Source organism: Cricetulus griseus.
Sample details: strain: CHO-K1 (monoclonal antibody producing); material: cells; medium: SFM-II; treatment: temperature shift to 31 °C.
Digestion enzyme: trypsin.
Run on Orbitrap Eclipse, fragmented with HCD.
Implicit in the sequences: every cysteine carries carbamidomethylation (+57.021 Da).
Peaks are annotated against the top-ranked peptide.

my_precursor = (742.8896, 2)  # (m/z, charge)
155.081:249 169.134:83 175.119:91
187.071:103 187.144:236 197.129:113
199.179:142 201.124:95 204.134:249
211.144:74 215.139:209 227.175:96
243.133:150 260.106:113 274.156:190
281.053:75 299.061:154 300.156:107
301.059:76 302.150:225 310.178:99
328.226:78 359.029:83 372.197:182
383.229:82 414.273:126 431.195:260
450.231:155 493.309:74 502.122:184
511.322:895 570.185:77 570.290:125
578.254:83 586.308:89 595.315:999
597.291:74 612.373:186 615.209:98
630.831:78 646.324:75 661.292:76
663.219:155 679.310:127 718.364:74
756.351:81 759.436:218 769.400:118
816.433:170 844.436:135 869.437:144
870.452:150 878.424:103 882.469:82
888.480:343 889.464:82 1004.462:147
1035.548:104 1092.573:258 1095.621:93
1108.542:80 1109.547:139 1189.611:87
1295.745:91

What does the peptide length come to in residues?
14 residues long.

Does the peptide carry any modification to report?
Yes (cyclisation to pyroglutamate on the N-terminus).

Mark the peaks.
204.13 y2 +GK, 414.27 y4 +PL, 511.32 y5 +P, 612.37 y6 +T, 759.44 y7 +F, 888.48 y8 +E, 1035.55 y9 +F, 1092.57 y10 +G, 1189.61 y11 +P, 595.32 y11++, 630.83 y12++ +A, 450.23 b5, 586.31 y11-H2O++, 197.13 a2, 302.15 internal PGF, 679.31 internal PGFEFT

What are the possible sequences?
(-17.03)-QIAPGFEFTPPLGK - 99%
Likely interfering peptide: FPLMLDVYELCTPELQEK (3+), giving 816.43 b7, 844.44 y7, 1004.46 y8, 1108.54 b9